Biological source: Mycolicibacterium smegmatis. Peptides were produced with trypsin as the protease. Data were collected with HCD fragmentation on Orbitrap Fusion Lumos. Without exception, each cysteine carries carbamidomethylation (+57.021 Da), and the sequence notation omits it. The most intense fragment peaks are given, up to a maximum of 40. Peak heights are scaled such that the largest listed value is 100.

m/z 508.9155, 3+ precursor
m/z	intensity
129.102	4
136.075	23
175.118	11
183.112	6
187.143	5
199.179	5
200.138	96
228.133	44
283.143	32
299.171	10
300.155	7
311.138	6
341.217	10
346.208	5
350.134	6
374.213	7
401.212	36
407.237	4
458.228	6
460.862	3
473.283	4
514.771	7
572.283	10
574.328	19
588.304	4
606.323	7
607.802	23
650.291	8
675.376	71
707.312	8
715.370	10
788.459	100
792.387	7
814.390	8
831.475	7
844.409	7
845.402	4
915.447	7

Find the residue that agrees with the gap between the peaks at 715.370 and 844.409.
They sit 129.039 apart, and that matches glutamate (E) (residue mass 129.043).

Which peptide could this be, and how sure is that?
FYADLAEAKDPER (99%)

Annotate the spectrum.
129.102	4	?
136.075	23	imm(Y)
175.118	11	y_1+
183.112	6	?
187.143	5	?
199.179	5	?
200.138	96	?
228.133	44	?
283.143	32	a_2+
299.171	10	?
300.155	7	internal ADL
311.138	6	b_2+
341.217	10	?
346.208	5	?
350.134	6	internal YAD
374.213	7	?
401.212	36	y_3+
407.237	4	?
458.228	6	y_8++
460.862	3	?
473.283	4	?
514.771	7	y_9++
572.283	10	y_10++
574.328	19	?
588.304	4	?
606.323	7	?
607.802	23	y_11++
650.291	8	?
675.376	71	?
707.312	8	?
715.370	10	y_6+
788.459	100	?
792.387	7	?
814.390	8	?
831.475	7	?
844.409	7	y_7+
845.402	4	?
915.447	7	y_8+
Likely co-fragmented peptide: NIITTVAQR, charge 2, m/z 508.30; its peaks: 228.13 b_2+ | 341.22 b_3+ | 374.21 y_3+ | 473.28 y_4+ | 574.33 y_5+ | 675.38 y_6+ | 788.46 y_7+